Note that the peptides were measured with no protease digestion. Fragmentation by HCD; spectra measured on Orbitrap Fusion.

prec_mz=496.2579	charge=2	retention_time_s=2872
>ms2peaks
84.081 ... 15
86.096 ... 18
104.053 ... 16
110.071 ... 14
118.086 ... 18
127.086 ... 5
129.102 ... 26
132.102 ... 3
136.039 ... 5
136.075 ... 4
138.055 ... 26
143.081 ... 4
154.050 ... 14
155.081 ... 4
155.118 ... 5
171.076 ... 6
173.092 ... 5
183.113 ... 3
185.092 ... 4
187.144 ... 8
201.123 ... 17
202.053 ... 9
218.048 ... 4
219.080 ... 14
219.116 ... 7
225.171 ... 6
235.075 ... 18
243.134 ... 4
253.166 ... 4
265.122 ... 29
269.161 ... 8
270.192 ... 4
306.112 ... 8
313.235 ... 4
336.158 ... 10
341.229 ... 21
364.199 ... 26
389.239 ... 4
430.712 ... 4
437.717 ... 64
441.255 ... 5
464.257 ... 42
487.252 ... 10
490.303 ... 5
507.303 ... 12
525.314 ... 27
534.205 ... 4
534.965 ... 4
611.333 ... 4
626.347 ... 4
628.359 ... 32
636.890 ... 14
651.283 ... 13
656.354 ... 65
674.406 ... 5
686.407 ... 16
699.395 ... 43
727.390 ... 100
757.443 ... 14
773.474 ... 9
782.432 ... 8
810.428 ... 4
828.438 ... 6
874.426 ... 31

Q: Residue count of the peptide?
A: 9 amino acid residues.

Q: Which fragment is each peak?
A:
  86.096 imm(L/I)
  104.053 imm(M)
  118.086 y1
  185.092 PS internal
  201.123 y2-CH4SO
  219.080 SM internal
  253.166 b2-NH3
  265.122 y2
  270.192 b2
  313.235 a3
  336.158 y3
  341.229 b3
  364.199 b7++
  437.717 b8++
  464.257 p-CH4SO++
  487.252 p-H2O++
  507.303 b5-H2O
  525.314 b5
  534.205 PSMAM(+15.99) internal
  628.359 a6
  651.283 y6
  656.354 b6
  699.395 a7
  727.390 b7
  810.428 b8-CH4SO
  874.426 b8

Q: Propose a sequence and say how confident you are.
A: RLAPSMAM(+15.99)V, confident, 99%
Probable co-eluting peptide: SM(+15.99)APSLKEL, charge 2, m/z 496.26; its peaks: y1 132.102, b2 235.075, b3 306.112, y3 389.239, y6 686.407, y7 757.443